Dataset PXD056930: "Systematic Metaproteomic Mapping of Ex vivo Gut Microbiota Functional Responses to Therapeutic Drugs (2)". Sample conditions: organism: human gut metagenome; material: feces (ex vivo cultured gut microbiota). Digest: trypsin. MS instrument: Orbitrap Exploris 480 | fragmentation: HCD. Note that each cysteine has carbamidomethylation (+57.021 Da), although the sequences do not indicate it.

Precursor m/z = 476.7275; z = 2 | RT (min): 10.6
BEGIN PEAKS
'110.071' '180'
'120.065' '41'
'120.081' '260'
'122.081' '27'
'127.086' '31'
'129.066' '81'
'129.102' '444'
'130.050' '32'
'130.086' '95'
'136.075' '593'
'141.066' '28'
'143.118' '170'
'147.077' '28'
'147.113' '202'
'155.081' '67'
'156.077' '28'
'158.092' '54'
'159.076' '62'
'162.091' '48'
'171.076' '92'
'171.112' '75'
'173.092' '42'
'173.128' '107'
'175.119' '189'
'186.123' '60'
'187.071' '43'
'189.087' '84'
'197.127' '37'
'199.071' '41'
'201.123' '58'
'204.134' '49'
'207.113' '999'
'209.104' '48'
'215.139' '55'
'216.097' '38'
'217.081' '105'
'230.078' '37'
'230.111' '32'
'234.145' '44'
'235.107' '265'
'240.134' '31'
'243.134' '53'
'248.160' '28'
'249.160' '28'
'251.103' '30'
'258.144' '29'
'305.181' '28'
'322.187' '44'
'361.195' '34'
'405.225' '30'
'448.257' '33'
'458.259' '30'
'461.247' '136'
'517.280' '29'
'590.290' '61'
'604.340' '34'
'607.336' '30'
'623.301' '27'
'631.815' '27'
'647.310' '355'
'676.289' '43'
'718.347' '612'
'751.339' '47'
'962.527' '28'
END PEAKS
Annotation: {"175.12": "y1+", "461.25": "y4+", "590.29": "y5+", "647.31": "y6+", "718.35": "y7+", "235.11": "b2+", "158.09": "y1-NH3+", "207.11": "a2+", "129.07": "internal AG", "159.08": "internal GE-CO", "187.07": "internal GE", "189.09": "internal ES-CO", "199.07": "internal ES-H2O", "216.10": "internal SQ", "217.08": "internal ES", "120.08": "imm(F)"}
Candidate: SFAGESQAR (very strong)
Mods: none | Elemental formula: C39H61N13O15 | Calculated monoisotopic mass: 951.4410 Da | Intensity explained: 50% | Backbone bonds with an ion: 5 of 8 | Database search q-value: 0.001 | Neutral mass: 951.440 Da | Specificity: one end was not made by the enzyme